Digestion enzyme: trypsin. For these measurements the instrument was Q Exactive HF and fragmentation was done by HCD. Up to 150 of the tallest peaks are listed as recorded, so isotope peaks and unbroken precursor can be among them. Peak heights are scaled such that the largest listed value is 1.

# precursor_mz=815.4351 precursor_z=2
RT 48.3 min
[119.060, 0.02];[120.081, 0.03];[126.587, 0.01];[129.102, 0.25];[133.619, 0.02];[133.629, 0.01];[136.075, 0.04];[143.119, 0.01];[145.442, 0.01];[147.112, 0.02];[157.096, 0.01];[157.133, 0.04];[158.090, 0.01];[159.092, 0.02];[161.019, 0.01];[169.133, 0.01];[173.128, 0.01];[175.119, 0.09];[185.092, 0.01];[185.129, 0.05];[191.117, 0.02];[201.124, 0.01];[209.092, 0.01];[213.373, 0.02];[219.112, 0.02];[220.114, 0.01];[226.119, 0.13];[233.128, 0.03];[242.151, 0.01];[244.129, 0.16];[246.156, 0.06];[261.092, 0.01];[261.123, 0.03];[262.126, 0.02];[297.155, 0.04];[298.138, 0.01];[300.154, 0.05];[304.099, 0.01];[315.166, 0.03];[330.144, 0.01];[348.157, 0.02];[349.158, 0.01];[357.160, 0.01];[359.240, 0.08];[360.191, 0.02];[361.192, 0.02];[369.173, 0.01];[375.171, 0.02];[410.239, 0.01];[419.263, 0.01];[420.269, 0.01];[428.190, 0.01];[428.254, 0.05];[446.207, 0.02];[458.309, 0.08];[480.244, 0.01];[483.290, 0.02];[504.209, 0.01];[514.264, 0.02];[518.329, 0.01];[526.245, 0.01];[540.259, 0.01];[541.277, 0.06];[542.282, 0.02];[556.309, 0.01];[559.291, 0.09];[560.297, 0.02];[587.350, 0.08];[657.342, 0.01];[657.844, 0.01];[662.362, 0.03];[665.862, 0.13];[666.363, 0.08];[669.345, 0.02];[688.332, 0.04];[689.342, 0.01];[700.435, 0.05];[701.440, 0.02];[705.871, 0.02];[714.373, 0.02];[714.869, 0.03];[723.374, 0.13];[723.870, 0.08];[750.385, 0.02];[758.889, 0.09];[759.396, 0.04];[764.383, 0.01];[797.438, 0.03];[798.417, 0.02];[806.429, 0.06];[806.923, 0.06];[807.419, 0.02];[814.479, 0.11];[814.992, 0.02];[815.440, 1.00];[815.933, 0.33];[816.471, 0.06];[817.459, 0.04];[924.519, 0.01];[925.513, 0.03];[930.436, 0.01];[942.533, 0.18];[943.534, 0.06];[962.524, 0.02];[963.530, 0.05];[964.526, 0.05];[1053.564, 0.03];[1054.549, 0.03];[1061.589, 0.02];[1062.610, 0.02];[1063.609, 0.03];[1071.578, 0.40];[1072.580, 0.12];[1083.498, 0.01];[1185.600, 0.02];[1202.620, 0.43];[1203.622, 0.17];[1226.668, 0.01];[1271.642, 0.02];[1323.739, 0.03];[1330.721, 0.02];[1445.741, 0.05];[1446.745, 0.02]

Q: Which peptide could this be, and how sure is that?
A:
1. IADKMEQNLEVLAR	0.99

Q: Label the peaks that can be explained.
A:
* 157.133 = a2
* 158.090 = y1-NH3
* 175.119 = y1
* 185.129 = b2
* 244.129 = int(DK)
* 246.156 = y2
* 261.092 = int(ME)
* 300.154 = b3
* 315.166 = int(ADK)
* 359.240 = y3
* 375.171 = int(DKM)
* 410.239 = b4-H2O
* 428.254 = b4
* 446.207 = int(ADKM)
* 458.309 = y4
* 504.209 = int(DKME)
* 541.277 = b5-H2O
* 542.282 = b5-H2O isotope
* 559.291 = b5
* 560.297 = b5 isotope
* 587.350 = y5
* 657.342 = y11-NH3^2+
* 657.844 = y11-NH3^2+ isotope
* 665.862 = y11^2+
* 666.363 = y11^2+ isotope
* 688.332 = b6
* 700.435 = y6
* 701.440 = y6 isotope
* 714.373 = y12-H2O^2+
* 714.869 = y12-H2O^2+ isotope
* 723.374 = y12^2+
* 723.870 = y12^2+ isotope
* 750.385 = y13-NH3^2+
* 758.889 = y13^2+
* 759.396 = y13^2+ isotope
* 806.429 = precursor-H2O^2+
* 815.440 = precursor^2+
* 924.519 = y8-H2O
* 925.513 = y8-NH3
* 930.436 = b8
* 942.533 = y8
* 943.534 = y8 isotope
* 1053.564 = y9-H2O
* 1054.549 = y9-NH3
* 1071.578 = y9
* 1072.580 = y9 isotope
* 1185.600 = y10-NH3
* 1202.620 = y10
* 1203.622 = y10 isotope
* 1330.721 = y11
* 1445.741 = y12
* 1446.745 = y12 isotope